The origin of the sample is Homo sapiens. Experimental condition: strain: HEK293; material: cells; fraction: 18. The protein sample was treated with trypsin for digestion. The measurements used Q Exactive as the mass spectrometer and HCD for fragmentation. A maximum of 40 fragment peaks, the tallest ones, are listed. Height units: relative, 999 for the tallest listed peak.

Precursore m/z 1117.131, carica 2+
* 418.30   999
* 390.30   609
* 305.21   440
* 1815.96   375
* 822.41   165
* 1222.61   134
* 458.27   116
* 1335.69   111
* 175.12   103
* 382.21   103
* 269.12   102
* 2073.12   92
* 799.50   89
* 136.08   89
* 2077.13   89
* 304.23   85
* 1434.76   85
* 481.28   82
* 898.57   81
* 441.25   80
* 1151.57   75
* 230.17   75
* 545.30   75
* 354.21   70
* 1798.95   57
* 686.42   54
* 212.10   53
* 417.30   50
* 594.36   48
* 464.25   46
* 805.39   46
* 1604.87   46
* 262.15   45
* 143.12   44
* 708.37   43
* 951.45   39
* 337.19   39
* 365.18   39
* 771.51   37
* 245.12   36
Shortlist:
- (+304.21)-LPNGLVIASLENYSPVSR, very high, 99%
Modified residues: a TMTpro tag on the N-terminus
Calculated monoisotopic mass: 2232.2439 Da
Bond coverage: 14 of 17
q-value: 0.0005
Source protein: Cytochrome b-c1 complex subunit 2, mitochondrial (UQCRC2, P22695)
Location: 43-60
Protein's organism: Homo sapiens
Residues the ladder does not order: P2-N3, S9-L10, P15-V16
Explained peaks: 175.12 is y1, 262.15 is y2, 458.27 is y4, 545.30 is y5, 708.37 is y6, 822.41 is y7, 951.45 is y8, 1151.57 is y10, 1222.61 is y11, 1335.69 is y12, 1434.76 is y13, 1604.87 is y15, 1815.96 is y17, 418.30 is b1, 686.42 is b4, 799.50 is b5, 898.57 is b6, 245.12 is y2-NH3, 441.25 is y4-NH3, 805.39 is y7-NH3, 1798.95 is y17-NH3, 390.30 is a1, 771.51 is a5, 212.10 is int(PN), 269.12 is int(PNG), 382.21 is int(PNGL), 481.28 is int(PNGLV), 594.36 is int(PNGLVI), 136.08 is Imm-Y, 305.21 is whole tag